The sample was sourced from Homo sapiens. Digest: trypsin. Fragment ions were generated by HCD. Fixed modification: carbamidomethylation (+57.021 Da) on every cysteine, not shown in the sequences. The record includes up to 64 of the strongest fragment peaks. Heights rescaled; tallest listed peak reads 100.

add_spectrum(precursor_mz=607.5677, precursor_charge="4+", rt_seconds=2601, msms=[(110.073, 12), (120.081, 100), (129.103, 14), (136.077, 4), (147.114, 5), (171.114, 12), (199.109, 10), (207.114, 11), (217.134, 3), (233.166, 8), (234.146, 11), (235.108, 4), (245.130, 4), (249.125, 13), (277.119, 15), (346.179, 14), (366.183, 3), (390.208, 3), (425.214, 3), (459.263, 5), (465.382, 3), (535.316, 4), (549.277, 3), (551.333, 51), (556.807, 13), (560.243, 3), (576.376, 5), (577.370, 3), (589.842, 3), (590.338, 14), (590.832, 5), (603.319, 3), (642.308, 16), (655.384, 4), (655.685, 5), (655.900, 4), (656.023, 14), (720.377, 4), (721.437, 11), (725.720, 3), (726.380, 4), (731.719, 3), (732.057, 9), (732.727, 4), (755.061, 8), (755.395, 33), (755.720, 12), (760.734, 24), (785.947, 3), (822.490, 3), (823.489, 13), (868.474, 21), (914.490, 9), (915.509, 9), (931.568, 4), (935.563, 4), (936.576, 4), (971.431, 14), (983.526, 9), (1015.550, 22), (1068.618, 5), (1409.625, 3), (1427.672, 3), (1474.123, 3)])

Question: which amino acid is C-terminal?
Lysine, symbol K.

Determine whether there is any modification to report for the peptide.
No reportable modification.

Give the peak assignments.
147.114 y1, 234.146 y2, 576.376 y5, 931.568 y8, 1068.618 y9, 655.384 y11^2, 785.947 y13^2, 914.490 y16^2, 655.685 y17^3, 731.719 y19^3, 760.734 y20^3, 235.108 b2, 971.431 b9, 732.057 b19^3, 129.103 y1-H2O, 589.842 y10-H2O^2, 590.338 y10-NH3^2, 207.114 a2, 603.319 prec-NH3^4, 110.073 imm H, 120.081 imm F

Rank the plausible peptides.
FSEVHGAENFIQHNLQTLKSK [0.99]

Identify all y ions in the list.
y1, y2, y5, y8, y9, y11, y13, y16, y17, y19 and y20.

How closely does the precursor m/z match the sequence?
The theoretical value, m/z 607.5658, yields a relative error of +3.1 ppm.

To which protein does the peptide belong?
Lysophosphatidic acid receptor 6 (LPAR6, P43657), residues 316 to 336.